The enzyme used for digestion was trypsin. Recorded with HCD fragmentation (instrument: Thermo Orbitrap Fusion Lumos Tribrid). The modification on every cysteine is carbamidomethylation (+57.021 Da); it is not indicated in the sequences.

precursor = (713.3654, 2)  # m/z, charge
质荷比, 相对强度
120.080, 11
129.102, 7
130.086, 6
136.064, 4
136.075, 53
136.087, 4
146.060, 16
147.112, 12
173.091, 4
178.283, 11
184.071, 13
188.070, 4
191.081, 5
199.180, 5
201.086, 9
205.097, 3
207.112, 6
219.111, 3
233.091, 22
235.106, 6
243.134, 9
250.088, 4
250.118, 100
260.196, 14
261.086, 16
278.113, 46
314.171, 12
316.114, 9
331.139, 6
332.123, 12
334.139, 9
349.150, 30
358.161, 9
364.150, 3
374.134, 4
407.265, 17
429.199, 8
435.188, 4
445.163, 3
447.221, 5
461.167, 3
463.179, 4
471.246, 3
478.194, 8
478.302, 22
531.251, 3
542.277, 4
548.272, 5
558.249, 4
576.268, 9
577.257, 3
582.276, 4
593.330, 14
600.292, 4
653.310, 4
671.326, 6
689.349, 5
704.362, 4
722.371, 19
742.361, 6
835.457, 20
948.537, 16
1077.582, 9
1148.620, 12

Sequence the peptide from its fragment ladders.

The precursor m/z of 713.3654 at charge 2+ translates to a neutral mass of 1424.716 Da.

y ladder (C-terminus first), start = water + proton (19.018):
y1 147.112: +128.094 = K
y2 260.196: +113.084 = L/I
y3 407.265: +147.069 = F
y4 478.302: +71.037 = A
y5 593.330: +115.028 = D
y6 722.371: +129.041 = E
y7 835.457: +113.086 = L/I
y8 948.537: +113.080 = L/I
y9 1077.582: +129.045 = E
y10 1148.620: +71.038 = A
From the final y ion to the full peptide (MH+): 277.10 = a gap (could be N + Y, in either order)

From the N-terminus, the b series, with one proton (1.007) as its origin:
b2 278.113: +277.106 = a gap (could be N + Y, in either order)
b3 349.150: +71.037 = A
b4 478.194: +129.044 = E
b6 704.362: +226.168 = a gap consistent with L/I + L/I

These steps get as far as (277.106 Da)AELLEDAFLK, leaving the gaps open. I and L are not distinguished.

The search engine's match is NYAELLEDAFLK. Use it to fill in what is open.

NY accounts for the 277.106 gap (calc. 277.106).
Whole peptide: calculated 1424.719 Da, measured 1424.716.

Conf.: 99%
Peaks accounted for:
* 120.08 = imm(F)
* 129.10 = y1-18
* 130.09 = y1-17
* 136.08 = imm(Y)
* 147.11 = y1
* 173.09 = internal AE-28
* 201.09 = internal AE
* 207.11 = internal YA-28
* 219.11 = internal AF
* 235.11 = internal YA
* 243.13 = internal EL
* 250.12 = a2
* 260.20 = y2
* 261.09 = b2-17
* 278.11 = b2
* 314.17 = internal AEL
* 316.11 = internal EDA
* 331.14 = b3-18
* 332.12 = b3-17
* 334.14 = internal DAF
* 349.15 = b3
* 358.16 = internal LED
* 364.15 = internal YAE
* 407.27 = y3
* 429.20 = internal LEDA
* 447.22 = internal DAFL
* 461.17 = b4-17
* 463.18 = internal EDAF
* 471.25 = internal LLED
* 478.19 = b4
* 478.30 = y4
* 593.33 = y5
* 704.36 = b6
* 722.37 = y6
* 835.46 = y7
* 948.54 = y8
* 1077.58 = y9
* 1148.62 = y10